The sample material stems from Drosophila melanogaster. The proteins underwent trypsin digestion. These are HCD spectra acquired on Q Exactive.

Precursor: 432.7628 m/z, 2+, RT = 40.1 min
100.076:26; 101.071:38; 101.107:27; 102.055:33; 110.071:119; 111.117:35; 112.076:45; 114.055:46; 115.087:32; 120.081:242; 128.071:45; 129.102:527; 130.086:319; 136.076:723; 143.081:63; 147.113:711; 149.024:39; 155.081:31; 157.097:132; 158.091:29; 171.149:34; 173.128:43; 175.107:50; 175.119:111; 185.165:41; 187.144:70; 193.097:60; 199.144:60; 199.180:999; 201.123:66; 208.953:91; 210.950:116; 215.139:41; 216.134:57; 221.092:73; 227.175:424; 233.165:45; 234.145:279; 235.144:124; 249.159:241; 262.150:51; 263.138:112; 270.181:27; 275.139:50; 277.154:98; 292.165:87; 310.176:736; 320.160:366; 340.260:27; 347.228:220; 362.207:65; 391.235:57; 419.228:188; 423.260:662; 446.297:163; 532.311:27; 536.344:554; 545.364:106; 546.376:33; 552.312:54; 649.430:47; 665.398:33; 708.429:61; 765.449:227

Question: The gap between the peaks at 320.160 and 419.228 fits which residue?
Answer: The gap comes to 99.068. The residue that fits is valine (V), residue mass 99.068.

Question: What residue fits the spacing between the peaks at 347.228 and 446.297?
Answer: The residue mass of valine (V) is 99.068, which matches the gap of 99.069.

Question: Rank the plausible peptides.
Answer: {"VGYVVISK": "almost certain"}

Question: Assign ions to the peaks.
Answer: 136.076 immonium Y | 147.113 y1 | 129.102 a2 | 320.160 b3 | 130.086 y1-NH3 | 234.145 y2 | 765.449 y7 | 347.228 y3 | 419.228 b4 | 446.297 y4 | 157.097 b2 | 235.144 int(YV-CO) | 263.138 int(YV) | 545.364 y5 | 292.165 a3 | 221.092 int(GY) | 201.123 int(IS) | 362.207 int(YVV) | 708.429 y6 | 199.144 int(VV) | 193.097 int(GY-CO) | 216.134 y2-H2O | 391.235 a4 | 173.128 int(IS-CO) | 215.139 y4-NH3^2 | 171.149 int(VV-CO) | 101.107 immonium K

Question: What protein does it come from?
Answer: GM15303p (Polr1G, Q9V493), residues 114 to 121.

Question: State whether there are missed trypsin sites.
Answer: None.